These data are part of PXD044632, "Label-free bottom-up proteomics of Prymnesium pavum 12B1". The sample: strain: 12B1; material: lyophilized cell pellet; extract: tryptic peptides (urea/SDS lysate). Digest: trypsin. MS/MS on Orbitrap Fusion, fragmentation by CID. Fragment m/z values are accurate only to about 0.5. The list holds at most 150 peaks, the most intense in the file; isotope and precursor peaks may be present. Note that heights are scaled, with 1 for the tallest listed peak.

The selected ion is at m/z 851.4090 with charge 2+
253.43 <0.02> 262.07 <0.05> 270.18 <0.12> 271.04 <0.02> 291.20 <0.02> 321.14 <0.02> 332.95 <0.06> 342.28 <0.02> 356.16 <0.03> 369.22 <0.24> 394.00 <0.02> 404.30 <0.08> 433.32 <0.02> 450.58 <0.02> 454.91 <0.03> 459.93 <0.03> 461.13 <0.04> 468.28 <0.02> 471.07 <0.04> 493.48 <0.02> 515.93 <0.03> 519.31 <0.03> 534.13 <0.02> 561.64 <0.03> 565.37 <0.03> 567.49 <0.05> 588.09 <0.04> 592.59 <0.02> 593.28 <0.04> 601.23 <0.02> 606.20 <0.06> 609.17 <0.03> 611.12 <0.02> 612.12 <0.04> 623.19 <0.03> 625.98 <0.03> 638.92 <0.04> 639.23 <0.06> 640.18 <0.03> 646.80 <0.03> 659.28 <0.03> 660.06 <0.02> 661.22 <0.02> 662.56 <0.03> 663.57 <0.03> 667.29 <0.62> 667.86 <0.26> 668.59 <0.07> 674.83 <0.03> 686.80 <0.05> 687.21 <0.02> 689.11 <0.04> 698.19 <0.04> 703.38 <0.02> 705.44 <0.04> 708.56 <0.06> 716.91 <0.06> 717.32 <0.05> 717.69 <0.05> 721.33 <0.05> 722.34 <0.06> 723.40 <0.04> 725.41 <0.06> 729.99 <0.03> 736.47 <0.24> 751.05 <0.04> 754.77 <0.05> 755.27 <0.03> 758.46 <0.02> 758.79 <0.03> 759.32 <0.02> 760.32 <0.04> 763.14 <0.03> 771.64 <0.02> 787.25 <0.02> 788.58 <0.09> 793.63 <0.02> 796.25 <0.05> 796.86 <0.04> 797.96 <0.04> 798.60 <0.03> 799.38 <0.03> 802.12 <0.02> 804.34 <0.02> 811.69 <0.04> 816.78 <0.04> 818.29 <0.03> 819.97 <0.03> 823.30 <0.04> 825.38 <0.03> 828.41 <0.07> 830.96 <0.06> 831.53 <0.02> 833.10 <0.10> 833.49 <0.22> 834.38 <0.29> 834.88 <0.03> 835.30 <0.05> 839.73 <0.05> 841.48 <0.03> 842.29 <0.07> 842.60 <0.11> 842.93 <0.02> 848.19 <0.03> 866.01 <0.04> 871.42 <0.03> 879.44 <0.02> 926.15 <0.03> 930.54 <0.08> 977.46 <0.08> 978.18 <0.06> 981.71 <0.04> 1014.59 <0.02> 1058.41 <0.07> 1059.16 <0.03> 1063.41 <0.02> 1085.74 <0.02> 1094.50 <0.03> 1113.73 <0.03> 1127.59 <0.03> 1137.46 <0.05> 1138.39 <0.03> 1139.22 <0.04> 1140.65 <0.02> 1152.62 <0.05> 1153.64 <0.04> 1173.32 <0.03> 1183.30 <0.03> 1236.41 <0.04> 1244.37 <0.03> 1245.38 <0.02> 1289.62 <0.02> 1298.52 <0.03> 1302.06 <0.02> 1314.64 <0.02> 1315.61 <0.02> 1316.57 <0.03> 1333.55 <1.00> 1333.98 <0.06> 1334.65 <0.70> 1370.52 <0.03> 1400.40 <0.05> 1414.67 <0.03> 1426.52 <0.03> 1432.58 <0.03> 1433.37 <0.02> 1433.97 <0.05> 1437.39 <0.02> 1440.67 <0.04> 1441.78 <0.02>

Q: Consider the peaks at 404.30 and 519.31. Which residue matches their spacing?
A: Gap of 115.01 observed, consistent with residue mass 115.03 for aspartate (D).

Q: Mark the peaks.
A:
- y2, 262.07
- y4, 404.30
- y5, 519.31
- y7, 721.33
- y9, 977.46
- y10, 1137.46
- y12, 1333.55
- y12(2+), 667.29
- b3, 270.18
- b4, 369.22
- b6, 565.37
- b7, 725.41
- b12, 1298.52
- b14, 1440.67
- y12-H2O, 1315.61
- y12-NH3, 1316.57
- y13-H2O, 1414.67
- parent-H2O(2+), 842.60
- y10 iso1, 1138.39
- b14 iso1, 1441.78

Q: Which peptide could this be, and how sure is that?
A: VAVVPVC(cam)QQSDDAASR 99%

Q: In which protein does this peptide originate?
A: Phospholipase B-like (AB1Y20_019711, A0AB34JV56), residues 203 to 218.

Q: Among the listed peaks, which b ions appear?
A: b3, b4, b6, b7, b12 and b14.